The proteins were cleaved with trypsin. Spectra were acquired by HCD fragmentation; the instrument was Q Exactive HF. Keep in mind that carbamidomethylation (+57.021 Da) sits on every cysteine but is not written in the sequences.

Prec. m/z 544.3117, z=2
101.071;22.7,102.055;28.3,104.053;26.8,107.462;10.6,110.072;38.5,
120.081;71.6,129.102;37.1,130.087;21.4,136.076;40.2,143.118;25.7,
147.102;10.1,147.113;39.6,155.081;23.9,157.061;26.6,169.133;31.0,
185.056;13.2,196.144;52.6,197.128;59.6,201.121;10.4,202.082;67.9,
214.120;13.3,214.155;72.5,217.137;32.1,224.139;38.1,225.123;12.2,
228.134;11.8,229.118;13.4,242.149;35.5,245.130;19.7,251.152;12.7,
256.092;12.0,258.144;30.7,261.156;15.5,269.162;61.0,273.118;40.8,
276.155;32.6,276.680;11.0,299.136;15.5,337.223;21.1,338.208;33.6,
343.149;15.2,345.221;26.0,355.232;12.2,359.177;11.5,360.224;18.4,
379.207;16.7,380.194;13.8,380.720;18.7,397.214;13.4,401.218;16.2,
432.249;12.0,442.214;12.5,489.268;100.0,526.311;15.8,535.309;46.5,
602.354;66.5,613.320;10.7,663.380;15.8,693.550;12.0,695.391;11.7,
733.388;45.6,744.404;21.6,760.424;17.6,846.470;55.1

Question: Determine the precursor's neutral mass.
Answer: 1086.609 Da, i.e. (m/z − 1.00728) × 2.

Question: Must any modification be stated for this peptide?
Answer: Nope.

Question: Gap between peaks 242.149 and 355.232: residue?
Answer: The gap equals 113.083 and corresponds to leucine or isoleucine (L/I), which has a residue mass of 113.084.

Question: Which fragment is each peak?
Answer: [(147.113, "y1"), (276.155, "y2"), (432.249, "y4"), (489.268, "y5"), (602.354, "y6"), (733.388, "y7"), (846.470, "y8"), (242.149, "b2"), (355.232, "b3"), (129.102, "y1-18"), (130.087, "y1-17"), (258.144, "y2-18"), (224.139, "b2-18"), (225.123, "b2-17"), (337.223, "b3-18"), (338.208, "b3-17"), (695.391, "b7-18"), (101.071, "a1"), (214.155, "a2"), (535.309, "p-18(2+)"), (201.121, "int VE-28"), (214.120, "int GGV"), (217.137, "int LM-28"), (228.134, "int IGG"), (229.118, "int VE"), (245.130, "int LM"), (359.177, "int MIGG"), (102.055, "imm E"), (104.053, "imm M")]

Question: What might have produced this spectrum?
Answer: QLLMIGGVEK (confidence 0.99)

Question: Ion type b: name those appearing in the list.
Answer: b2 and b3.

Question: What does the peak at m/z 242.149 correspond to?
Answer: m/z 242.149 is b2: the first 2 residues (QL), charge 1+.

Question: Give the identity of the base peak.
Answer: At m/z 489.268 the ion is y5, which denotes the last 5 residues (GGVEK), charge 1+.

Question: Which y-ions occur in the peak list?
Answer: y1, y2, y4, y5, y6, y7 and y8.